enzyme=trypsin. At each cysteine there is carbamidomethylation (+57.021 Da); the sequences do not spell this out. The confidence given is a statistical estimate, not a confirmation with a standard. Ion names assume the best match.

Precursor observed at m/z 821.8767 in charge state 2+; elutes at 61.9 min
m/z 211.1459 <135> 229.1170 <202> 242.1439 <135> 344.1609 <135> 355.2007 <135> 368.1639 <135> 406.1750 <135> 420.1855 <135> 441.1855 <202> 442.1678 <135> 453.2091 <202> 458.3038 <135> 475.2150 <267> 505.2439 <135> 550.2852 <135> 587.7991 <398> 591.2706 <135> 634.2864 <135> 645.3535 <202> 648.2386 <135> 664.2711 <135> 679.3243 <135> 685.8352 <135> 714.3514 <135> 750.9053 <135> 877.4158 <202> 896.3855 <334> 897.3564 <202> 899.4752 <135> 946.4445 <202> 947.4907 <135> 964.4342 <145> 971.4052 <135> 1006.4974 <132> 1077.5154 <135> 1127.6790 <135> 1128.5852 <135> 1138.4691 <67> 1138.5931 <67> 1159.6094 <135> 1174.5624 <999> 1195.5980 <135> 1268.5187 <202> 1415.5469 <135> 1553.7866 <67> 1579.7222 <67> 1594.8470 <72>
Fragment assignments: 634.29 (y5+), 877.42 (y7+ +GW), 964.43 (y8+ +S), 1077.52 (y9+ +I), 1174.56 (y10+ +P), 679.32 (b6+)
Proposed peptides: {"(pyro)-QEDIPISGWAVECR": "90%"}
Mods: cyclisation to pyroglutamate on the N-terminus; Precursor mass error: -4.2 ppm; Explained intensity: 22%; Backbone bonds with an ion: 5 of 13; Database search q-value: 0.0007; Order not shown by the fragments: Q1-I4, G8-W9, A10-R14